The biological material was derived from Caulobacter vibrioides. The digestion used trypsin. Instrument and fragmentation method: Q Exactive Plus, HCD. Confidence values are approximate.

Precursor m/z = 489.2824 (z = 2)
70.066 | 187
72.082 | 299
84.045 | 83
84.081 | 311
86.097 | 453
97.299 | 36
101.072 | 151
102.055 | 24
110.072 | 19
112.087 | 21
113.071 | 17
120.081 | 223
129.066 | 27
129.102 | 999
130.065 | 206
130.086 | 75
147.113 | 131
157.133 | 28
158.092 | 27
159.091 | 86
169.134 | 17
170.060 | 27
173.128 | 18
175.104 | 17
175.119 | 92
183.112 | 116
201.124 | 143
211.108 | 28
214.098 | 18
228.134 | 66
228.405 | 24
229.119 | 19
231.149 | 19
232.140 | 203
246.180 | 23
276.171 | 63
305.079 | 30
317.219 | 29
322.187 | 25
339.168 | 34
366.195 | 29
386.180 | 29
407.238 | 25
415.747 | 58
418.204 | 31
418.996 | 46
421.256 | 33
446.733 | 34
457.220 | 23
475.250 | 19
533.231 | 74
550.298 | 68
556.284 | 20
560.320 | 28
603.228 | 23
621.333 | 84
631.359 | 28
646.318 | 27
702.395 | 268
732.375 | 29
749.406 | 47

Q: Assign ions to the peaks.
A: 147.113 (y1+) | 246.180 (y2+) | 317.219 (y3+) | 560.320 (y5+) | 631.359 (y6+) | 702.395 (y7+) | 415.747 (y8++) | 276.171 (b2+) | 129.102 (y1-H2O+) | 130.086 (y1-NH3+) | 407.238 (y8-NH3++) | 386.180 (int AAGW) | 72.082 (Imm-V) | 84.081 (Imm-K-NH3) | 120.081 (Imm-F) | 159.091 (Imm-W)

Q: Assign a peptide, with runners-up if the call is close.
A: FKAAGWAVK, 99%

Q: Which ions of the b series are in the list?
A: b2.

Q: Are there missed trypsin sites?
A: Cleavage did not occur after K2; the total is 1.

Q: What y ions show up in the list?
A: y1, y2, y3, y5, y6, y7 and y8.